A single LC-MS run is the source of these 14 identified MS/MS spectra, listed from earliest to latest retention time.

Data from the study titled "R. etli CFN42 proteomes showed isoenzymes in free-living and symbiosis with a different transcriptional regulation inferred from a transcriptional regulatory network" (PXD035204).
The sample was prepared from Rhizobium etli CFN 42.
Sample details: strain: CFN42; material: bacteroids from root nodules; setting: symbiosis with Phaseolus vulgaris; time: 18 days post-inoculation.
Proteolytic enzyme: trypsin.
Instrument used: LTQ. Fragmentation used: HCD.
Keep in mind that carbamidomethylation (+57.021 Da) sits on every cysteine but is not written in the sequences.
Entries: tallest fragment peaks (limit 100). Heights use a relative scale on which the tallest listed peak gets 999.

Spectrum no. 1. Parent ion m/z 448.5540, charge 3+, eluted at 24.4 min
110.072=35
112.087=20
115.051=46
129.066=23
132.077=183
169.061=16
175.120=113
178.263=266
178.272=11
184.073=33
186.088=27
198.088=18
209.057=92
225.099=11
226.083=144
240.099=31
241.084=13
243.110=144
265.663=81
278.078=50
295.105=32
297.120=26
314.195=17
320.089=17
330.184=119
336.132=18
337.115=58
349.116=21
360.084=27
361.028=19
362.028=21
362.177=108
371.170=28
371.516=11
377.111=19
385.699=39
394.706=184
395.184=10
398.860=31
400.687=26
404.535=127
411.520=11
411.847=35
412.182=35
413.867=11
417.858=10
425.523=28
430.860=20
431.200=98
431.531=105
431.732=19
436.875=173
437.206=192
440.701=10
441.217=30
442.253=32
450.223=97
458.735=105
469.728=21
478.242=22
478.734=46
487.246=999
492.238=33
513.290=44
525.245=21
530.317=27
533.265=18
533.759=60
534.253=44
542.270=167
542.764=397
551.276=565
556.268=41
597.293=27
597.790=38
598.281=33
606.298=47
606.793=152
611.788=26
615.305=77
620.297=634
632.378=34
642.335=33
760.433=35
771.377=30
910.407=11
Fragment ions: 175.120 y1, 530.317 y4, 265.663 y4²⁺, 330.184 y5²⁺, 394.706 y6²⁺, 458.735 y7²⁺, 487.246 y8²⁺, 551.276 y9²⁺, 615.305 y10²⁺, 243.110 b2, 371.170 b3, 314.195 y2-NH3, 442.253 y3-NH3, 513.290 y4-NH3, 642.335 y5-NH3, 771.377 y6-NH3, 385.699 y6-H2O²⁺, 450.223 y7-NH3²⁺, 478.242 y8-H2O²⁺, 478.734 y8-NH3²⁺, 542.270 y9-H2O²⁺, 542.764 y9-NH3²⁺, 606.298 y10-H2O²⁺, 606.793 y10-NH3²⁺, 225.099 b2-H2O, 226.083 b2-NH3, 186.088 QG internal, 112.087 R-NH3 immonium
Proposed sequence: NQQGQEEAQRR (99%)
Explained intensity: 54%
Backbone bonds with an ion: 8 of 10
Precursor neutral mass: 1342.640 Da

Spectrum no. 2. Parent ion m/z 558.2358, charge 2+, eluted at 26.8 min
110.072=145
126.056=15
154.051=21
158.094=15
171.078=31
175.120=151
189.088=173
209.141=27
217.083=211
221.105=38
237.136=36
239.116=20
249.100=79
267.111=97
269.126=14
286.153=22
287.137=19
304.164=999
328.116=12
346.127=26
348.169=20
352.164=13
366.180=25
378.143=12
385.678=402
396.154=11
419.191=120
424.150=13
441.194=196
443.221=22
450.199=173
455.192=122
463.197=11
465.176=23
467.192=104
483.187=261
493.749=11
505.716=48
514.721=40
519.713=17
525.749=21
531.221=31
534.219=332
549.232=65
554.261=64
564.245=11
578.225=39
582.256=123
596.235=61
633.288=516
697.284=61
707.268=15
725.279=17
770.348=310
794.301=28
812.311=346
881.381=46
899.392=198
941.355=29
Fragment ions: 175.120 y1, 304.164 y2, 419.191 y3, 534.219 y4, 633.288 y5, 770.348 y6, 385.678 y6²⁺, 899.392 y7, 450.199 y7²⁺, 514.721 y8²⁺, 217.083 b2, 346.127 b3, 483.187 b4, 582.256 b5, 697.284 b6, 812.311 b7, 941.355 b8, 158.094 y1-NH3, 286.153 y2-H2O, 287.137 y2-NH3, 881.381 y7-H2O, 441.194 y7-H2O²⁺, 505.716 y8-H2O²⁺, 328.116 b3-H2O, 465.176 b4-H2O, 564.245 b5-H2O, 794.301 b7-H2O, 189.088 a2, 455.192 a4, 554.261 a5, 549.232 prec-H2O²⁺, 209.141 HV-CO internal, 237.136 HV internal, 239.116 EH-CO internal, 249.100 EH-H2O internal, 267.111 EH internal, 348.169 EHV-H2O internal, 352.164 HVD internal, 366.180 EHV internal, 378.143 EEH-H2O internal, 396.154 EEH internal, 467.192 HVDD internal, 110.072 H immonium
Proposed sequence: SEEHVDDER (99%)
Explained intensity: 94%
Backbone bonds with an ion: 8 of 8
Precursor neutral mass: 1114.457 Da

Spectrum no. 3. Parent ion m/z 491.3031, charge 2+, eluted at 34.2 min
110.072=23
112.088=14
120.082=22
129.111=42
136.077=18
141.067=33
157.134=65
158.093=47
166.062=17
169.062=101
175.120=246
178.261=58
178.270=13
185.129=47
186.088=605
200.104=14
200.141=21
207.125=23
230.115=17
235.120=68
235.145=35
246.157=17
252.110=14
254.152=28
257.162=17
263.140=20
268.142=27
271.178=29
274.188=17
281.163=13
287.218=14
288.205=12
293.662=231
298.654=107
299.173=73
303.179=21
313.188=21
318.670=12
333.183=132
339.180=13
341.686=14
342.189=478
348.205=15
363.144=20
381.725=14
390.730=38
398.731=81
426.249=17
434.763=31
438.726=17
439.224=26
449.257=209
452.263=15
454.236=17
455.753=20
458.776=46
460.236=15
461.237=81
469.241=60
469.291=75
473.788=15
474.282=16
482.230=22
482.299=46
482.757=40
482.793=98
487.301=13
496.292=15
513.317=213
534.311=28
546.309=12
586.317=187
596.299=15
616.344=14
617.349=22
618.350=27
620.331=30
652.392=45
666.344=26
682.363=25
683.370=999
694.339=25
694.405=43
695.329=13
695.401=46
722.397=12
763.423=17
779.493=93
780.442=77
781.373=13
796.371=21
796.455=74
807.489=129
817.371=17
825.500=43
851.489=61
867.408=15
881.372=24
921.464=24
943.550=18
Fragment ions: 175.120 y1, 288.205 y2, 513.317 y5, 257.162 y5²⁺, 434.763 y8²⁺, 185.129 b2, 313.188 b3, 469.291 b4, 694.405 b7, 807.489 b8, 158.093 y1-NH3, 271.178 y2-NH3, 496.292 y5-NH3, 652.392 y6-NH3, 390.730 y7-NH3²⁺, 851.489 y8-NH3, 426.249 y8-NH3²⁺, 452.263 b4-NH3, 303.179 b6-H2O²⁺, 157.134 a2, 779.493 a8, 482.299 prec-H2O²⁺, 482.793 prec-NH3²⁺, 112.088 R-NH3 immonium
Proposed sequence: LAQRPGALR (99%)
Explained intensity: 23%
Backbone bonds with an ion: 6 of 8
Precursor neutral mass: 980.592 Da

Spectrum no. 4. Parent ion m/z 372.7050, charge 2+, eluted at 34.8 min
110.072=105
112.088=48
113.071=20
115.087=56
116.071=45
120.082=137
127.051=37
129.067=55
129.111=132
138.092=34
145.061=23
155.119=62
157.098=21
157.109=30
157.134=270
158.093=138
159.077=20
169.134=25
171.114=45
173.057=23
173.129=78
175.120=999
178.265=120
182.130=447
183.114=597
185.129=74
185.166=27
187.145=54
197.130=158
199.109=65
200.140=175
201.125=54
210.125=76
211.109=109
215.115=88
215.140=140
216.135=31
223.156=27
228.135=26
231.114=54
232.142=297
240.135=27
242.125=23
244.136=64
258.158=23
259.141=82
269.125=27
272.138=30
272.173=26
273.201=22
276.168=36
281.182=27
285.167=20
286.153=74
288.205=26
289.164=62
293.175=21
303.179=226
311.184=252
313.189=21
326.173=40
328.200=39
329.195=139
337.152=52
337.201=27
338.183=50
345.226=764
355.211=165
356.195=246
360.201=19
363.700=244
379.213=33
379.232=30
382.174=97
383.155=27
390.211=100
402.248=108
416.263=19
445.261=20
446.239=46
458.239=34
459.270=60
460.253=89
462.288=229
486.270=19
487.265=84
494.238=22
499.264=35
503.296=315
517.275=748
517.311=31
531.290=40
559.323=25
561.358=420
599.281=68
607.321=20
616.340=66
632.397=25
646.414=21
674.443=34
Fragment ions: 175.120 y1, 232.142 y2, 345.226 y3, 460.253 y4, 517.275 y5, 259.141 y5²⁺, 616.340 y6, 228.135 b2, 157.109 y1-H2O, 158.093 y1-NH3, 215.115 y2-NH3, 328.200 y3-NH3, 499.264 y5-H2O, 210.125 b2-H2O, 211.109 b2-NH3, 382.174 b4-H2O, 383.155 b4-NH3, 200.140 a2, 363.700 prec-H2O²⁺, 112.088 R-NH3 immonium
Proposed sequence: QVGDIGR (99%)
Explained intensity: 39%
Backbone bonds with an ion: 6 of 6
Precursor neutral mass: 743.395 Da

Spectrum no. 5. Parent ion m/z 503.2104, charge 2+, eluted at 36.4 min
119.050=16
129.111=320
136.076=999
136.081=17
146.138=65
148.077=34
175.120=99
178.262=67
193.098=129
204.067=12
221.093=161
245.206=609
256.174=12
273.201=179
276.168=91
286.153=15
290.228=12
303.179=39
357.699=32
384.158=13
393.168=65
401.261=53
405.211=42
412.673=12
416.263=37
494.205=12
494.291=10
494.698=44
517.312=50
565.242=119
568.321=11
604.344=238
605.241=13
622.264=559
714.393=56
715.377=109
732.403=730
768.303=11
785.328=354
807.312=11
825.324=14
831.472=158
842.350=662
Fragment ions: 175.120 y1, 276.168 y2, 405.211 y3, 565.242 y4, 622.264 y5, 785.328 y6, 393.168 y6²⁺, 842.350 y7, 221.093 b2, 384.158 b3, 605.241 y5-NH3, 768.303 y6-NH3, 825.324 y7-NH3, 412.673 y7-H2O²⁺, 193.098 a2, 494.205 prec-H2O²⁺, 494.698 prec-NH3²⁺, 136.076 Y immonium
Proposed sequence: YGYGCETR (99%)
Explained intensity: 54%
Backbone bonds with an ion: 7 of 7
Precursor neutral mass: 1004.406 Da

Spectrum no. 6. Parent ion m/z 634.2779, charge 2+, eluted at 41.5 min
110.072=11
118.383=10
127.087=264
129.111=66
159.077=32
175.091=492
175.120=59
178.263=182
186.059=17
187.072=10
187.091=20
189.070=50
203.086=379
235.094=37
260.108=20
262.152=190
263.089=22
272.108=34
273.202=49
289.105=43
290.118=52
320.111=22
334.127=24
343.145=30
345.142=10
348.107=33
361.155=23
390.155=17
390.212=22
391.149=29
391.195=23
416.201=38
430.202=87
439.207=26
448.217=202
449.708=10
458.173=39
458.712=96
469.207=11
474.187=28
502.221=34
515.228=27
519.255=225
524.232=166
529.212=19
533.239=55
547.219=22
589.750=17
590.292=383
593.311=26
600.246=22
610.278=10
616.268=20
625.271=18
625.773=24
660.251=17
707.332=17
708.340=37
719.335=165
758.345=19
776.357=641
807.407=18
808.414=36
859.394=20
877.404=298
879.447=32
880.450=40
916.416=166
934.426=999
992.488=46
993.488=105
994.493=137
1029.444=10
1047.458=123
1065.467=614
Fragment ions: 175.120 y1, 262.152 y2, 391.195 y3, 448.217 y4, 519.255 y5, 590.292 y6, 719.335 y7, 776.357 y8, 877.404 y9, 439.207 y9²⁺, 934.426 y10, 1065.467 y11, 533.239 y11²⁺, 203.086 b2, 334.127 b3, 391.149 b4, 430.202 y4-H2O, 758.345 y8-H2O, 859.394 y9-H2O, 916.416 y10-H2O, 458.712 y10-H2O²⁺, 1047.458 y11-H2O, 524.232 y11-H2O²⁺, 589.750 y12-H2O²⁺, 474.187 b5-H2O, 660.251 b7-H2O, 175.091 a2, 625.271 prec-H2O²⁺, 159.077 GT internal, 187.072 GE internal, 189.070 MG internal, 235.094 MM-CO internal, 263.089 MM internal, 272.108 MGT-H2O internal, 290.118 MGT internal, 320.111 MMG internal, 345.142 GTGE internal, 625.773 prec-H2O²⁺ isotope
Proposed sequence: AMMGTGEAAGESR (99%)
Explained intensity: 79%
Backbone bonds with an ion: 11 of 12
Precursor neutral mass: 1266.541 Da

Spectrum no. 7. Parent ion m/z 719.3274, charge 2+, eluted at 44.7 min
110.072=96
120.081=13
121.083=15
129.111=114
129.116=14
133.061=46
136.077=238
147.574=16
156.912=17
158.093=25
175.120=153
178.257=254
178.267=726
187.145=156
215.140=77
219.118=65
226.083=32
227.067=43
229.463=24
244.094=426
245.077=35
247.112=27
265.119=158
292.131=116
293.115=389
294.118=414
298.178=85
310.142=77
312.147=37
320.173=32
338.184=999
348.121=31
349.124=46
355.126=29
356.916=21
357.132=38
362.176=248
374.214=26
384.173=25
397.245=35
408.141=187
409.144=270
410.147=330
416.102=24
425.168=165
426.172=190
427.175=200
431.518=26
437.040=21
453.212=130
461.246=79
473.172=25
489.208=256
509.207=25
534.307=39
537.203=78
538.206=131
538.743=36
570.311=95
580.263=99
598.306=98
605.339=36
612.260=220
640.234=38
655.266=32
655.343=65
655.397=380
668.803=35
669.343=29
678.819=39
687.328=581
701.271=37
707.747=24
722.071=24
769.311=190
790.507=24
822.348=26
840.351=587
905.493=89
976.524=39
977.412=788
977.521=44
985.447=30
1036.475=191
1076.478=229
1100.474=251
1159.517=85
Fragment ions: 175.120 y1, 338.184 y2, 453.212 y3, 655.266 y5, 769.311 y6, 840.351 y7, 977.412 y8, 489.208 y8²⁺, 1076.478 y9, 538.743 y9²⁺, 612.260 y10²⁺, 668.803 y11²⁺, 215.140 b2, 362.176 b3, 461.246 b4, 598.306 b5, 669.343 b6, 985.447 b9, 1100.474 b10, 158.093 y1-NH3, 320.173 y2-H2O, 822.348 y7-H2O, 1159.517 y10-CH4SO, 580.263 y10-CH4SO²⁺, 298.178 b3-CH4SO, 397.245 b4-CH4SO, 534.307 b5-CH4SO, 605.339 b6-CH4SO, 1036.475 b10-CH4SO, 187.145 a2, 570.311 a5, 687.328 prec-CH4SO²⁺, 219.118 M(ox)V-CO internal, 247.112 M(ox)V internal, 384.173 M(ox)VH internal, 110.072 H immonium, 129.116 R immonium, 136.077 Y immonium
Proposed sequence: TLM(ox)VHANSDDYR (99%)
Explained intensity: 53%
Backbone bonds with an ion: 10 of 11
Precursor neutral mass: 1436.640 Da

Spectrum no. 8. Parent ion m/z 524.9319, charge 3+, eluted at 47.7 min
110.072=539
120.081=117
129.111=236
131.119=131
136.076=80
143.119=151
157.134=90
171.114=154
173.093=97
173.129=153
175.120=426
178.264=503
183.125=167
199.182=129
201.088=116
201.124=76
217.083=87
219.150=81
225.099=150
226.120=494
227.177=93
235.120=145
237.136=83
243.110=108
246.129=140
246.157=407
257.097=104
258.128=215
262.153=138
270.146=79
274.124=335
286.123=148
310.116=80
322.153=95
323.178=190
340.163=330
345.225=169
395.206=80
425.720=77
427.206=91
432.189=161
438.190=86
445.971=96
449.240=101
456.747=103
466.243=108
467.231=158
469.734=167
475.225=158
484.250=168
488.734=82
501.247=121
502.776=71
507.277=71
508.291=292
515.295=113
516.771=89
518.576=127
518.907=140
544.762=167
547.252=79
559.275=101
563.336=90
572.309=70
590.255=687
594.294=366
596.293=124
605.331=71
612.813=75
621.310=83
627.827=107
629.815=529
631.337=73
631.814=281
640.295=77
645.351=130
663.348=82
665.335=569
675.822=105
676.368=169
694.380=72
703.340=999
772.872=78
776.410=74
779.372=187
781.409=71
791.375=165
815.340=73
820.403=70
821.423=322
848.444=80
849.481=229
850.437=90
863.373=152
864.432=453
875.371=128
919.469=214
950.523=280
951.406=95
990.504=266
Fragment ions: 243.110 y2, 340.163 y3, 864.432 y8, 501.247 y9²⁺, 544.762 y10²⁺, 594.294 y11²⁺, 629.815 y12²⁺, 665.335 y13²⁺, 572.309 b7, 225.099 y2-H2O, 322.153 y3-H2O, 226.120 b3-H2O, 395.206 AVSH internal, 110.072 H immonium
Proposed sequence: GSVAAVSHPQEVAPHS (99%)
Explained intensity: 23%
Backbone bonds with an ion: 8 of 15
Precursor neutral mass: 1571.774 Da

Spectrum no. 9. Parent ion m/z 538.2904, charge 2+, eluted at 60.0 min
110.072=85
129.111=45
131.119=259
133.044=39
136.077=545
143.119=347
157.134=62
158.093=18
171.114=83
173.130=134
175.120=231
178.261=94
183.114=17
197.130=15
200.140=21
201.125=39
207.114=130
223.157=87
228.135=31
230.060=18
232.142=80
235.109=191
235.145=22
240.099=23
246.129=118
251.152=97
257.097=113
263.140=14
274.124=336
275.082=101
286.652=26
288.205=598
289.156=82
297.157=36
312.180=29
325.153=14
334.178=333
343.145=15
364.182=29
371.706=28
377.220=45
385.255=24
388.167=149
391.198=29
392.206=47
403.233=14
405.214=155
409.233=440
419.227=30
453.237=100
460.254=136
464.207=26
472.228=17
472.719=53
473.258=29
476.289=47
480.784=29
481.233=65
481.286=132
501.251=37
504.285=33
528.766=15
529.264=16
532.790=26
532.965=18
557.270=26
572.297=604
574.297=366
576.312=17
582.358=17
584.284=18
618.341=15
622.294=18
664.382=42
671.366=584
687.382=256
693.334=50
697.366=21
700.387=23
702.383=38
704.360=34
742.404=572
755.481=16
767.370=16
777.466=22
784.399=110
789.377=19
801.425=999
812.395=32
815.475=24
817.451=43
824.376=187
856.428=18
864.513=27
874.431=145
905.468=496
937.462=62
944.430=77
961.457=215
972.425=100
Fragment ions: 175.120 y1, 312.180 y2, 409.233 y3, 572.297 y4, 286.652 y4²⁺, 671.366 y5, 742.404 y6, 371.706 y6²⁺, 905.468 y7, 453.237 y7²⁺, 171.114 b2, 334.178 b3, 405.214 b4, 504.285 b5, 158.093 y1-NH3, 392.206 y3-NH3, 143.119 a2, 377.220 a4, 476.289 a5, 207.114 YA-CO internal, 235.109 YA internal, 235.145 VY-CO internal, 263.140 VY internal, 110.072 H immonium, 136.077 Y immonium
Proposed sequence: GIYAVYPHR (99%)
Explained intensity: 45%
Backbone bonds with an ion: 7 of 8
Precursor neutral mass: 1074.566 Da
Likely also present: LCNLNGDIR, charge 2, m/z 537.77; its peaks: 274.124 b2, 288.205 y2, 388.167 b3, 403.233 y3, 460.254 y4, 501.251 b4, 574.297 y5, 687.382 y6, 801.425 y7, 961.457 y8

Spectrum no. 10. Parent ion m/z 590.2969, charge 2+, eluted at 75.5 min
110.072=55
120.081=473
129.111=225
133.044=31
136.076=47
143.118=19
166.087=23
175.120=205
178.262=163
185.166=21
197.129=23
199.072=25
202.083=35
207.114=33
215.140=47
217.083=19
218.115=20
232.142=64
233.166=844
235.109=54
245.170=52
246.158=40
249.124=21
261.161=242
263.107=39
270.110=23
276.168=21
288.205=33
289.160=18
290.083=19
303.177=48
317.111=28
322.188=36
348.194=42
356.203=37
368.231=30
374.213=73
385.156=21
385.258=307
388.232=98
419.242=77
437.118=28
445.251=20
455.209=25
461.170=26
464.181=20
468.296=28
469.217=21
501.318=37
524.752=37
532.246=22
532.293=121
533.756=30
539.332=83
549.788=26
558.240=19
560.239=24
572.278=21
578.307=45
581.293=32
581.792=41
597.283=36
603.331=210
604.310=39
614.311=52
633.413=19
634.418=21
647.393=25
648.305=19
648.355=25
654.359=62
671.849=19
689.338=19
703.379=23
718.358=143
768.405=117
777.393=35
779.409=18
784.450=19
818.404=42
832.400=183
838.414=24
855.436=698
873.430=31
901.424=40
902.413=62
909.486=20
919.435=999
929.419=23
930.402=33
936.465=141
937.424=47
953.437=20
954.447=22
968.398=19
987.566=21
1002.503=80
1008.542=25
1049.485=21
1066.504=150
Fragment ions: 175.120 y1, 288.205 y2, 385.258 y3, 532.293 y4, 603.331 y5, 718.358 y6, 832.400 y7, 919.435 y8, 1066.504 y9, 533.756 y9²⁺, 261.161 b2, 348.194 b3, 648.305 b6, 368.231 y3-NH3, 468.296 y4-CH4SO, 539.332 y5-CH4SO, 654.359 y6-CH4SO, 768.405 y7-CH4SO, 855.436 y8-CH4SO, 901.424 y8-H2O, 902.413 y8-NH3, 1002.503 y9-CH4SO, 1049.485 y9-NH3, 524.752 y9-H2O²⁺, 560.239 b5-NH3, 233.166 a2, 581.293 prec-H2O²⁺, 202.083 SN internal, 207.114 FS-CO internal, 235.109 FS internal, 317.111 SND internal, 464.181 FSND internal, 120.081 F immonium, 581.792 prec-H2O²⁺ isotope
Proposed sequence: LFSNDAM(ox)PIR (99%)
Explained intensity: 69%
Backbone bonds with an ion: 9 of 9
Precursor neutral mass: 1178.579 Da

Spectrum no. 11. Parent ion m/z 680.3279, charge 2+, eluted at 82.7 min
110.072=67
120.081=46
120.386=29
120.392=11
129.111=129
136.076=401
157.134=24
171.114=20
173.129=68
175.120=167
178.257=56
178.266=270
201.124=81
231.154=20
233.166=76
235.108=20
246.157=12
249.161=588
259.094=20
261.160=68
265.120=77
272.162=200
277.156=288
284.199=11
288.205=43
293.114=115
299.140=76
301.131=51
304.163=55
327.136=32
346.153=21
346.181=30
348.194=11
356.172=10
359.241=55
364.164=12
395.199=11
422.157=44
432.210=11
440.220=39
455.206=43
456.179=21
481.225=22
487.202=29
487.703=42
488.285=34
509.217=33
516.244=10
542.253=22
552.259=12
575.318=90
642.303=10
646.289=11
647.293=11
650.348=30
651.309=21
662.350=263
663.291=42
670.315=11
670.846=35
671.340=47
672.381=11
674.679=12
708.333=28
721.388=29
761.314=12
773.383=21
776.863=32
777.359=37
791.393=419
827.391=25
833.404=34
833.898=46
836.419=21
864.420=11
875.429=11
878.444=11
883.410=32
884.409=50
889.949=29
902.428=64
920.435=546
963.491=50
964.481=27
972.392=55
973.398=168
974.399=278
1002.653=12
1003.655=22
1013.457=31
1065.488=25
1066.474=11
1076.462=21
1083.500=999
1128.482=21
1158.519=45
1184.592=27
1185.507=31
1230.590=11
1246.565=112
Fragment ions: 175.120 y1, 288.205 y2, 359.241 y3, 488.285 y4, 575.318 y5, 662.350 y6, 791.393 y7, 920.435 y8, 1083.500 y9, 542.253 y9²⁺, 1246.565 y10, 277.156 b2, 440.220 b3, 773.383 y7-H2O, 902.428 y8-H2O, 1065.488 y9-H2O, 1066.474 y9-NH3, 249.161 a2, 259.094 EE internal, 265.120 YE-CO internal, 293.114 YE internal, 299.140 YY-CO internal, 327.136 YY internal, 422.157 YEE internal, 456.179 YYE internal, 136.076 Y immonium
Proposed sequence: LYYEESSEALR (99%)
Explained intensity: 60%
Backbone bonds with an ion: 10 of 10
Precursor neutral mass: 1358.641 Da

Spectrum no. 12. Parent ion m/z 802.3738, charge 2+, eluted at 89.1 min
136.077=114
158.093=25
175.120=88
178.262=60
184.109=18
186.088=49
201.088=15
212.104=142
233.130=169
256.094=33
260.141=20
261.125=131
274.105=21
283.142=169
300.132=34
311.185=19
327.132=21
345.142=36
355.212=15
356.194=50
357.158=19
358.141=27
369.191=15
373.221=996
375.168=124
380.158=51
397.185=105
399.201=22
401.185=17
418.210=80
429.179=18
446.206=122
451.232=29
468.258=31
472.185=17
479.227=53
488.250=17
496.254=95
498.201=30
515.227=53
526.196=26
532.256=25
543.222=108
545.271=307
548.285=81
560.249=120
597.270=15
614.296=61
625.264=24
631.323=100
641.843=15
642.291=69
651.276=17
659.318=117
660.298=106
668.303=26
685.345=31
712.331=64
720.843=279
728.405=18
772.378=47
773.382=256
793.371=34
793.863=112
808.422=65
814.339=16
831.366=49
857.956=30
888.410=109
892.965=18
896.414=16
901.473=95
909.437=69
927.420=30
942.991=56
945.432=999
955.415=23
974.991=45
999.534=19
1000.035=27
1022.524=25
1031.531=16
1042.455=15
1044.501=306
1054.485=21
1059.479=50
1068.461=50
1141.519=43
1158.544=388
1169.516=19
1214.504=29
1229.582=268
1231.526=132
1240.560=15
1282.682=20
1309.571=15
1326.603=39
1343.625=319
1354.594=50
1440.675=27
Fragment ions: 175.120 y1, 373.221 y3, 488.250 y4, 545.271 y5, 660.298 y6, 773.382 y7, 888.410 y8, 945.432 y9, 1044.501 y10, 1158.544 y11, 1229.582 y12, 1343.625 y13, 1440.675 y14, 720.843 y14²⁺, 261.125 b2, 375.168 b3, 446.206 b4, 560.249 b5, 659.318 b6, 831.366 b8, 1059.479 b10, 1231.526 b12, 158.093 y1-NH3, 355.212 y3-H2O, 356.194 y3-NH3, 1141.519 y11-NH3, 1326.603 y13-NH3, 712.331 y14-NH3²⁺, 357.158 b3-H2O, 358.141 b3-NH3, 429.179 b4-NH3, 543.222 b5-NH3, 642.291 b6-NH3, 814.339 b8-NH3, 927.420 b9-NH3, 1042.455 b10-NH3, 1214.504 b12-NH3, 233.130 a2, 418.210 a4, 532.256 a5, 631.323 a6, 793.371 prec-H2O²⁺, 793.863 prec-NH3²⁺, 184.109 PN-CO internal, 186.088 NA internal, 212.104 PN internal, 283.142 PNA internal, 300.132 NAN internal, 397.185 PNAN internal, 399.201 NANV internal, 496.254 PNANV internal, 136.077 Y immonium
Proposed sequence: YPNANVGDLDGDPTR (99%)
Explained intensity: 82%
Backbone bonds with an ion: 13 of 14
Precursor neutral mass: 1602.733 Da

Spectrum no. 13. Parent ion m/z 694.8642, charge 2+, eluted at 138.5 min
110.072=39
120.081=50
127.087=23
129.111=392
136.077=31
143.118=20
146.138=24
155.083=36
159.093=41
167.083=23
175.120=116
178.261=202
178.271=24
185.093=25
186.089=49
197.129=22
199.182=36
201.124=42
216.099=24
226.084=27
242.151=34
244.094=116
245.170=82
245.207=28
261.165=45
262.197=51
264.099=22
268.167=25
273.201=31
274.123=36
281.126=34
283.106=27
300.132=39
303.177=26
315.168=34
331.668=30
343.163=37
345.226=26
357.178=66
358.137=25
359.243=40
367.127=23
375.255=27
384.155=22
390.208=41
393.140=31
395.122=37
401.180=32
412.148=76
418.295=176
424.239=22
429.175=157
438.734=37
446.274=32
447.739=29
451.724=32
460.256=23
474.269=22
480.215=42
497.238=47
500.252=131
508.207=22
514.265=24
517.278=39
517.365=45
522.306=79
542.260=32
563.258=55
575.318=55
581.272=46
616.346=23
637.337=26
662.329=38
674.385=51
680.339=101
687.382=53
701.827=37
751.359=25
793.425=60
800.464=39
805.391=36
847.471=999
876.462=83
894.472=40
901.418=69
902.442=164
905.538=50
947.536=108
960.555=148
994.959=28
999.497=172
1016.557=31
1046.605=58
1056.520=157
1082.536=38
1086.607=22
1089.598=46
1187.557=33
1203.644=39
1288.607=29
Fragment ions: 175.120 y1, 522.306 y4, 637.337 y5, 847.471 y7, 424.239 y7²⁺, 960.555 y8, 1089.598 y9, 1203.644 y10, 186.089 b2, 300.132 b3, 429.175 b4, 542.260 b5, 283.106 b3-NH3, 412.148 b4-NH3, 401.180 a4, 514.265 a5, 357.178 NEI internal, 358.137 NNE internal, 120.081 F immonium
Proposed sequence: ANNEIPLDSFIR (99%)
Explained intensity: 32%
Backbone bonds with an ion: 7 of 11
Precursor neutral mass: 1387.714 Da
Likely also present: HGGEVTVLTMGPPMAEDALR, charge 3, m/z 694.35; its peaks: 359.243 y3, 474.269 y4, 581.272 b6, 680.339 b7, 793.425 b8, 805.391 y7, 894.472 b9, 902.442 y8, 999.497 y9, 1056.520 y10, 1082.536 b11, 1187.557 y11, 1288.607 y12

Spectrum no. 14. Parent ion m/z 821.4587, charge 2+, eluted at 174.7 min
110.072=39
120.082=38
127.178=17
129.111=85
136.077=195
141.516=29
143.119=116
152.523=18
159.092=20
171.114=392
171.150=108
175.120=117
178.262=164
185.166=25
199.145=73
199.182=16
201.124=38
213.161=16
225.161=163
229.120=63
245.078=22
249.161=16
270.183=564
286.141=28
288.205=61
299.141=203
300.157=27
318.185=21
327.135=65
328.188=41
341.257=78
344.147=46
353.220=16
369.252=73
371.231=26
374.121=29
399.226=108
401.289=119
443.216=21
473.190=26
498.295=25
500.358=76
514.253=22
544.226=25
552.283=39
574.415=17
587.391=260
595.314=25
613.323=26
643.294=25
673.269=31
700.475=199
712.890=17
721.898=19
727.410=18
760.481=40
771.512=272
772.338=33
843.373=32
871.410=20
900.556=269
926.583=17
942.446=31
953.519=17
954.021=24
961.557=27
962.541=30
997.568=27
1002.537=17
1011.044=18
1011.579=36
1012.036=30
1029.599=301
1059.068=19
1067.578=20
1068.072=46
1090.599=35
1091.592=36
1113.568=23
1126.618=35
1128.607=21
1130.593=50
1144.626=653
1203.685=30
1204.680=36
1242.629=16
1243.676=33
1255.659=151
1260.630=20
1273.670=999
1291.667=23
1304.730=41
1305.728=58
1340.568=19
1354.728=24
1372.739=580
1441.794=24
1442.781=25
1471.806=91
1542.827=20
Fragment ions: 175.120 y1, 288.205 y2, 401.289 y3, 500.358 y4, 587.391 y5, 700.475 y6, 771.512 y7, 900.556 y8, 1029.599 y9, 1144.626 y10, 1273.670 y11, 1372.739 y12, 1471.806 y13, 171.114 b2, 270.183 b3, 369.252 b4, 498.295 b5, 613.323 b6, 871.410 b8, 942.446 b9, 1354.728 b13, 1011.579 y9-H2O, 1126.618 y10-H2O, 1255.659 y11-H2O, 595.314 b6-H2O, 143.119 a2, 341.257 a4, 171.150 VV-CO internal, 185.166 VL-CO internal, 199.145 VV internal, 201.124 LS internal, 213.161 VL internal, 229.120 VE internal, 245.078 ED internal, 328.188 VVE internal, 344.147 VED internal, 371.231 ALSV internal, 374.121 EDE internal, 399.226 AVVE internal, 443.216 VVED internal, 473.190 VEDE internal
Proposed sequence: VAVVEDEEALSVLLR (99%)
Explained intensity: 73%
Backbone bonds with an ion: 13 of 14
Precursor neutral mass: 1640.903 Da